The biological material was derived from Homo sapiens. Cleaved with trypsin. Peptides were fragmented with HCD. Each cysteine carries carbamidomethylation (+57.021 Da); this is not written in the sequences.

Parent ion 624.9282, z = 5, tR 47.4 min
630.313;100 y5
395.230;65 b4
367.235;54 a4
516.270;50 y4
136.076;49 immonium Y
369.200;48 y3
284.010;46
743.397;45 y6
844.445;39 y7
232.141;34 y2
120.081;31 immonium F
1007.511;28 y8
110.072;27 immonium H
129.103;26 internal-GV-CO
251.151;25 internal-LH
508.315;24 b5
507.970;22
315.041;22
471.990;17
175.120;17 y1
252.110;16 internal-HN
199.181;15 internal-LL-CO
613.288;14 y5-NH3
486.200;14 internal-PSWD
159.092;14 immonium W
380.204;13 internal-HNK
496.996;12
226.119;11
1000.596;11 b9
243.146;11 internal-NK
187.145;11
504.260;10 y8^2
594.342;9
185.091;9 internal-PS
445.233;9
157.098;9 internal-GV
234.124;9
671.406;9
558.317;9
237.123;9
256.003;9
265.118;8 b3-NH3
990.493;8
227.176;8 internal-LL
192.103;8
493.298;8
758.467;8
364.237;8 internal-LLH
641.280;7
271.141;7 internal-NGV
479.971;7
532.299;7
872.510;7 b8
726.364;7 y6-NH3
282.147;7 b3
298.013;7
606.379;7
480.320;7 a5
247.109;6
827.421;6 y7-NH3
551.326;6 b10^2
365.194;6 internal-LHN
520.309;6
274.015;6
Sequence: [Gln->pyro-Glu]-QGLLLLHNKTPSWDKENGVYTLNFHGR - firm, 99%
Modifications: cyclisation to pyroglutamate on the N-terminus | Molecular formula: C142H214N40O40 | Theoretical neutral mass: 3119.5941 Da | Bond coverage: 14 of 26 | From protein: Tubby-related protein 2 (TULP2, O00295) | Protein positions: 440-466 | Organism: Homo sapiens | Order not shown by the fragments: Q1-L3, L6-N8, P11-V19